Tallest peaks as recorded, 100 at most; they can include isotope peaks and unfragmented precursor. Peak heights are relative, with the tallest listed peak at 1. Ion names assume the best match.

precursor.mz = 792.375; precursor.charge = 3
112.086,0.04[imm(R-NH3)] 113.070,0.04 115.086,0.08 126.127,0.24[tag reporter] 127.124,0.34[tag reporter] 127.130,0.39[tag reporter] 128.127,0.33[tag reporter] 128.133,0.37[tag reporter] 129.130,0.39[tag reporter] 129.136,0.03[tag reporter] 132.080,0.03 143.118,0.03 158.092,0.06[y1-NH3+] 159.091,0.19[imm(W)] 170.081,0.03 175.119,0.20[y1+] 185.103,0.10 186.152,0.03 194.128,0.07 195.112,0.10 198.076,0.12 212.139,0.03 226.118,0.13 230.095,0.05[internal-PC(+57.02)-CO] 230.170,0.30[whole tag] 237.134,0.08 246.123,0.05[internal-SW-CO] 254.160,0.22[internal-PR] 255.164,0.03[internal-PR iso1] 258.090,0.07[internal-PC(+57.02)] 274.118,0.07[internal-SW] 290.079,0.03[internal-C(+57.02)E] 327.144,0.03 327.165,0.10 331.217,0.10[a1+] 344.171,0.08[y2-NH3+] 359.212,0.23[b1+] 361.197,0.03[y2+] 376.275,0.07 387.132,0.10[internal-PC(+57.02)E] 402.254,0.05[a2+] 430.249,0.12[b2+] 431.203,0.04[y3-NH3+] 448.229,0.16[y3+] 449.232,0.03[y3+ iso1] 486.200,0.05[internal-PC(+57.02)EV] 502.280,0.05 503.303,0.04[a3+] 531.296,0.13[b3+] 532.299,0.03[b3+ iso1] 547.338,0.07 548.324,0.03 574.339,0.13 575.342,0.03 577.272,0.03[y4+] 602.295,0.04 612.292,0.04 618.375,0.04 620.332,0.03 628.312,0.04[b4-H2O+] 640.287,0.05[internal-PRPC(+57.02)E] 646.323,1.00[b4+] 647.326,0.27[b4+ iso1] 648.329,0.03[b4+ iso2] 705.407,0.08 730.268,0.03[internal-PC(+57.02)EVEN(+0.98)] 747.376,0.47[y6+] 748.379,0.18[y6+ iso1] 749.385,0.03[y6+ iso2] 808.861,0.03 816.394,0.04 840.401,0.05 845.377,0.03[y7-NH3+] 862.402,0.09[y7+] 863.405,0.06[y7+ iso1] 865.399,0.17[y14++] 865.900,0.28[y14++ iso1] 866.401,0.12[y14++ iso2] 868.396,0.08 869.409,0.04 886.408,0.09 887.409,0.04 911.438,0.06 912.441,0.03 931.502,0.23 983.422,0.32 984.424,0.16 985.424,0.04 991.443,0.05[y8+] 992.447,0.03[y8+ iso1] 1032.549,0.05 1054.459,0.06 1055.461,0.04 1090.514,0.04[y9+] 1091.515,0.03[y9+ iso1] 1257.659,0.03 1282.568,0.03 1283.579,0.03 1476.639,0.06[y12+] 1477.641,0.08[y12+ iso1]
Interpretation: (+229.16)-EATDPRPC(+57.02)EVEN(+0.98)AVESWR, very high
Calculated monoisotopic mass: 2374.1062 Da; Explained intensity: 72%; Bonds covered: 13 of 17; From protein: F-actin-capping protein subunit alpha-2 (CAPZA2, P47755); Taxon: Homo sapiens

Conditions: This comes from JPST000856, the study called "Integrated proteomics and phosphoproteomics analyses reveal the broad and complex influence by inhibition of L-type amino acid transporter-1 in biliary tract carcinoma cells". The sample comes from Homo sapiens. Sample conditions: strain: KKU-055; material: biliary tract cancer cells; extract: whole proteome. The digesting enzyme was trypsin. The instrument in this experiment was Q Exactive.